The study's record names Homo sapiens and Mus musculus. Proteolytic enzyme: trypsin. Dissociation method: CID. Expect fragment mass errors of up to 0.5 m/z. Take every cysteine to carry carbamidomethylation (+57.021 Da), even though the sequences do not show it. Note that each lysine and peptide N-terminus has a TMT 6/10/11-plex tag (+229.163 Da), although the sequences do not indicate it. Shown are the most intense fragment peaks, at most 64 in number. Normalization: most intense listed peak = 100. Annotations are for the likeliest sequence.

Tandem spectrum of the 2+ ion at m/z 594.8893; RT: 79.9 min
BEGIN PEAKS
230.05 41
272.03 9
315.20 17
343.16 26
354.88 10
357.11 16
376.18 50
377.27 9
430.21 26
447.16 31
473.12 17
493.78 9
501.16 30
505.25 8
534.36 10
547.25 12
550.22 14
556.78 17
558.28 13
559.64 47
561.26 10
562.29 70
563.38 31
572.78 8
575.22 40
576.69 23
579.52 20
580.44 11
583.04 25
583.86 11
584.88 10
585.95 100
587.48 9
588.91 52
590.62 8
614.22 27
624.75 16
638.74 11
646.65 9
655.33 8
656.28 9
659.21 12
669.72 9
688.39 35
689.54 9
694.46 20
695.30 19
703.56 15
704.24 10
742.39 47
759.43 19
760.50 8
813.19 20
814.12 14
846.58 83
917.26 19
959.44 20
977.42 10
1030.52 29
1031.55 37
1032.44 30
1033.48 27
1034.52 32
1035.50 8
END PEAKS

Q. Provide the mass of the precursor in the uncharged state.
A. Take the m/z, subtract 1.00728, multiply what remains by 2, and you get 1187.764 Da.

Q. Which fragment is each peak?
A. [(315.20, "a1"), (343.16, "b1"), (376.18, "y1"), (377.27, "y1 isotope"), (430.21, "b2"), (447.16, "y2"), (501.16, "b3"), (558.28, "y3-NH3"), (575.22, "y3"), (585.95, "p-H2O++"), (688.39, "y4"), (689.54, "y4 isotope"), (742.39, "b5"), (759.43, "y5"), (760.50, "y5 isotope"), (846.58, "y6")]

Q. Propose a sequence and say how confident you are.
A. LSALQAK, confident, 99%

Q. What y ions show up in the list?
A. y1, y2, y3, y4, y5 and y6.

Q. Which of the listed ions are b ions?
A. b1, b2, b3 and b5.

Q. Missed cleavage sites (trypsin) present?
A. Count: 0.